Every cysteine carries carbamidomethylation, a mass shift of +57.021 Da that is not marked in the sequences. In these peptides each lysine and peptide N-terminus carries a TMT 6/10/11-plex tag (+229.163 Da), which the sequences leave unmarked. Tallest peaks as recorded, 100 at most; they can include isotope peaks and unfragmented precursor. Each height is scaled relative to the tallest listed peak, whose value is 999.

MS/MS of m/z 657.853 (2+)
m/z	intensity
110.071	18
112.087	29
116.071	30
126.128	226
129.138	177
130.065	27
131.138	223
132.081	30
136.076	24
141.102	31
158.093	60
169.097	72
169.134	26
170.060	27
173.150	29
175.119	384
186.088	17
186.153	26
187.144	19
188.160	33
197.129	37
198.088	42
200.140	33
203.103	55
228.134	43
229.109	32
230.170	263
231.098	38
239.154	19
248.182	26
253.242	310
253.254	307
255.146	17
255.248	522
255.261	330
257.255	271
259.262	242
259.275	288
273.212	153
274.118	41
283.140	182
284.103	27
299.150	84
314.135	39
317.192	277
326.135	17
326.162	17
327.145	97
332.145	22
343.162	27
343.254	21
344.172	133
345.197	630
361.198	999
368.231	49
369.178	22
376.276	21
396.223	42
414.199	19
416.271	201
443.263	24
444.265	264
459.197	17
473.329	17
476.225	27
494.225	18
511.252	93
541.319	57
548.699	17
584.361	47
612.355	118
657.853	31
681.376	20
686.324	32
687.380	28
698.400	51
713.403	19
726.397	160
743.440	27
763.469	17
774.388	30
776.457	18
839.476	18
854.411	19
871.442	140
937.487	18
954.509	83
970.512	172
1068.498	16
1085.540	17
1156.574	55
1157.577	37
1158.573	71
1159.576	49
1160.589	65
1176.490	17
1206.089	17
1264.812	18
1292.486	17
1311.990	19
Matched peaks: {"112.09": "R-NH3 immonium", "126.13": "reporter ion", "129.14": "reporter ion", "131.14": "reporter ion", "141.10": "PA-CO internal", "158.09": "y1-NH3", "169.10": "PA internal", "169.13": "VP-CO internal", "175.12": "y1", "186.09": "AN internal", "197.13": "VP internal", "200.14": "NL-CO internal", "228.13": "NL internal", "230.17": "cleaved tag", "283.14": "PAN internal", "343.16": "NLD internal", "344.17": "y2-NH3", "345.20": "b1", "361.20": "y2", "396.22": "PANL internal", "414.20": "ANLD internal", "416.27": "a2", "444.27": "b2", "459.20": "y3-NH3", "476.23": "y3", "511.25": "PANLD internal", "541.32": "b3", "584.36": "a4", "612.36": "b4", "657.85": "precursor²⁺", "686.32": "y5-NH3", "698.40": "a5", "726.40": "b5", "774.39": "y6", "839.48": "b6", "854.41": "y7-NH3", "871.44": "y7", "937.49": "b7-NH3", "954.51": "b7", "970.51": "y8"}
Candidates, best first: {"DVPANLDWR": "high"}
Modifications: only the fixed ones
Chemical formula: C56[13C]4H92N15[15N]O17
Explained intensity: 55%
Bond coverage: 8 of 8
Order taken from the database: none

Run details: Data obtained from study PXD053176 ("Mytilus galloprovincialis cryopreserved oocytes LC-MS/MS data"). Species sampled: Mytilus galloprovincialis. The digesting enzyme was trypsin. What were the spectra measured on? LTQ Orbitrap Elite.